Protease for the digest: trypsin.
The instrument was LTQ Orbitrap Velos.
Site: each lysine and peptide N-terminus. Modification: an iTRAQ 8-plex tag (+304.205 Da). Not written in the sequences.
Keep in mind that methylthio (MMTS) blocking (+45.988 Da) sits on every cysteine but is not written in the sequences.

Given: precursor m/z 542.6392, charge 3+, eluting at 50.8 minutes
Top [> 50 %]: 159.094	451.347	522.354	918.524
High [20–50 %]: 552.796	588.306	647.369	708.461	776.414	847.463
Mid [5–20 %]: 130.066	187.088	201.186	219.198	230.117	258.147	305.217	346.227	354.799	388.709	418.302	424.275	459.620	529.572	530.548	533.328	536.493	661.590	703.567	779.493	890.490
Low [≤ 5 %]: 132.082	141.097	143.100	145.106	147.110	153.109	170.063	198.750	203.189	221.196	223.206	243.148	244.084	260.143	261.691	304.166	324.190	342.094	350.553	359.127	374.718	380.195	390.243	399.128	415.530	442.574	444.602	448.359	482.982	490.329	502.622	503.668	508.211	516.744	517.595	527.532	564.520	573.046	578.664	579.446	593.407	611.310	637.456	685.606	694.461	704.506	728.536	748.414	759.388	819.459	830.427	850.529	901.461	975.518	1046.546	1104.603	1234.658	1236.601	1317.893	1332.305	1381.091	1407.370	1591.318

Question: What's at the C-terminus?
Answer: Lysine, K.

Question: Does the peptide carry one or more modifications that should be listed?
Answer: Modifications to report: none.

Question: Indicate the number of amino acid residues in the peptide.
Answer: It contains 9 residues.

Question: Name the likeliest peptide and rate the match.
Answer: LDNEAAWAK
Assignment confidence: confident

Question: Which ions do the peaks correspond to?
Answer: 522.354 [y2]; 918.524 [b6]; 159.094 [immonium W]; 776.414 [b4]; 847.463 [b5]; 708.461 [y3]; 647.369 [b3]; 779.493 [y4]; 533.328 [b2]; 418.302 [b1]; 305.217 [cleaved tag]; 390.243 [y4++]; 819.459 [a5]; 261.691 [y2++]; 901.461 [b6-NH3]; 830.427 [b5-NH3]; 850.529 [y5]; 1104.603 [b7]; 359.127 [DNE internal]; 759.388 [b4-NH3]

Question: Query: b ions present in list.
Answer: b1, b2, b3, b4, b5, b6 and b7.

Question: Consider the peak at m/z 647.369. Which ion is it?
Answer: mz=647.369; ion=b3; description=the first 3 residues (LDN), charge 1+

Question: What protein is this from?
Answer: DUF7725 domain-containing protein (VitviT2T_025497, A0ABY9DL09), residues 165 to 173 (not unique: other genes encoding it, 2).